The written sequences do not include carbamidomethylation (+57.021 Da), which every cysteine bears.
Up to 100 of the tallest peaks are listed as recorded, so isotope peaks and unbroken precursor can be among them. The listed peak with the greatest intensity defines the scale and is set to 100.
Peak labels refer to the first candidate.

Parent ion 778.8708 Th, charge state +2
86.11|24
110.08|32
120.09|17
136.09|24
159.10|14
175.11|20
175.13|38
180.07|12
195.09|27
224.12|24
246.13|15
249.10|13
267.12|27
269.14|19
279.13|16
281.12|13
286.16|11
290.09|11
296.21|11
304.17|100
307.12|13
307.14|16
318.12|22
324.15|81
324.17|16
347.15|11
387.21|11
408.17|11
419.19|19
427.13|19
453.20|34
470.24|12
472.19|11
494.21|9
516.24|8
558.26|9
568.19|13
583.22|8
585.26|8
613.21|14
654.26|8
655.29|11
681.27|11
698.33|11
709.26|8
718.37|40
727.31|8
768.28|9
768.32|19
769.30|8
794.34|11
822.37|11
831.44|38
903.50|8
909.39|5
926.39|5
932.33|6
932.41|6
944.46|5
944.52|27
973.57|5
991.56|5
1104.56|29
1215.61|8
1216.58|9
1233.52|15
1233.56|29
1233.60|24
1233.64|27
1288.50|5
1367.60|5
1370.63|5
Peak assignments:
175.11  y1
304.17  y2
324.15  b2
419.19  y3
427.13  int HEC
453.20  b3
516.24  int ECLI
613.21  b4
718.37  y6
831.44  y7
926.39  b7
944.52  y8
1104.56  y9
1215.61  y10-H2O
1216.58  y10-NH3
1233.60  y10
1370.63  y11
Putative peptide: WHECLISLVDER
Probability: 99%
Also possible: -
Mods: only the fixed ones | Elemental formula: C68H105N19O21S | Precursor error: -11.7 ppm | Cleavages seen: 10 of 11 | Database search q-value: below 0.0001 | Protein match: 6-phosphogluconolactonase (pgl, O25730) | Protein's organism: Helicobacter pylori | Precursor neutral mass: 1555.727 Da | Order not fixed by the main ion series: L8-V9

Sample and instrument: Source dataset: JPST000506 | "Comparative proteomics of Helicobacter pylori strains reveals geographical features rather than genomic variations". The digestion used trypsin.